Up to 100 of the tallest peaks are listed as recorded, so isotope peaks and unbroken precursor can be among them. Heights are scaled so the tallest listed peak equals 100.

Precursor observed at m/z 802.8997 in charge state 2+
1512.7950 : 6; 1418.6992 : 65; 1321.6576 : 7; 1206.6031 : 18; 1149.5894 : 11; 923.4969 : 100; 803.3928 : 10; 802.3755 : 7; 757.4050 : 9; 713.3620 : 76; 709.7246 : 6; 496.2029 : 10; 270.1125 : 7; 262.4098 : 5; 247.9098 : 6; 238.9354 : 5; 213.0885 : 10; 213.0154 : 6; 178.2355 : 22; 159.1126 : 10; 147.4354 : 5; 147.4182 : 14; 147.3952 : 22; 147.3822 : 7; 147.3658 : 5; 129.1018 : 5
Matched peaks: 923.4969 y8; 713.3620 y6; 1418.6992 y13; 1206.6031 y11; 1149.5894 y10; 213.0885 internal PD; 496.2029 internal PDGPE; 159.1126 a2; 1321.6576 y12
Interpretation: SVPDGPEPIPESPQR 90%
Molecular formula: C69H109N19O25
Measured neutral mass: 1603.785 Da
Residues whose order the peaks leave open: S1-V2, P6-E7, P8-I9, P10-R15

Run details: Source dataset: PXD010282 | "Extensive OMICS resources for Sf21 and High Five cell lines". The study covers Spodoptera frugiperda and Trichoplusia ni. The protein sample was treated with trypsin for digestion. Note that fragments of known charge are reported as if singly charged.